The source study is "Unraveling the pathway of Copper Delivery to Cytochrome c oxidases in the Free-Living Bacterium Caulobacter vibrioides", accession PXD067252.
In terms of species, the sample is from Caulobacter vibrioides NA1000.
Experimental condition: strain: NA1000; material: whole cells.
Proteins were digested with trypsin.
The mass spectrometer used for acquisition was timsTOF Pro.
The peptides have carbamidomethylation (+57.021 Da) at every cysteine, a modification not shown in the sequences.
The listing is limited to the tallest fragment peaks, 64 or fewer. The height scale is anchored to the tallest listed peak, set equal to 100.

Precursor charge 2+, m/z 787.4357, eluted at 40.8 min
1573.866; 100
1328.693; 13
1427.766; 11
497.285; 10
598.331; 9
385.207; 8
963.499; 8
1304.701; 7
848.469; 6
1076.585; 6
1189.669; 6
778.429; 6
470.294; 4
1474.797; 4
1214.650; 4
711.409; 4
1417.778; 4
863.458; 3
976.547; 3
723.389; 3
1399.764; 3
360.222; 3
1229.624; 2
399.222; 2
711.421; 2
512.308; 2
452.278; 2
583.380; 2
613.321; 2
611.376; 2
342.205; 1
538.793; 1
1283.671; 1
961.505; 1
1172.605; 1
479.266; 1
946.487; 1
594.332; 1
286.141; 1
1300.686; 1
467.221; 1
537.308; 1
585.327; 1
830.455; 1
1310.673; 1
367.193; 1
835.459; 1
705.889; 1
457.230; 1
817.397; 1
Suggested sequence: VGLDLLDHLTHNVK
Estimated confidence: 0.99
Competing matches: n/a
Modifications: none
Intensity explained: 88%
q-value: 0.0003
Precursor neutral mass: 1572.857 Da
Stretches of unproven order: none
Fragment matches:
mz,ion
286.141,int GLD
342.205,int LDL
360.222,y3
367.193,b4-H2O
385.207,b4
399.222,int GLDL
457.230,int DLLD
467.221,int DHLT
497.285,y4
538.793,y9 2+
583.380,a6
598.331,y5
611.376,b6
711.409,y6
778.429,precursor-H2O 2+
830.455,y7-H2O
848.469,y7
863.458,b8
963.499,y8
976.547,b9
1076.585,y9
1189.669,y10
1214.650,b11
1304.701,y11
1310.673,b12-H2O
1328.693,b12
1399.764,y12-H2O
1417.778,y12
1427.766,b13
1474.797,y13
1573.866,precursor